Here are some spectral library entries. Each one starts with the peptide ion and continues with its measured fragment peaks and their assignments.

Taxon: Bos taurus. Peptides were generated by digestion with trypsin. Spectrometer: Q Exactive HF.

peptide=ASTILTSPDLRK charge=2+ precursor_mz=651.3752
96.29 105
129.10 175 y1-H2O+
136.08 131
147.11 195 y1+
157.13 143
175.12 286
187.14 198 internal-TI-CO
207.27 99
212.97 400
215.14 115 internal-TI
224.10 152
242.11 727 b3-H2O+
260.12 155 b3+
278.08 126
303.56 123
355.20 380 b4-H2O+
359.24 181
373.21 267 b4+
416.30 307 y3+
587.29 337
628.37 243 y5+
715.41 472 y6+
743.41 106
816.46 999 y7+
929.55 853 y8+
Assignment confidence: 0.99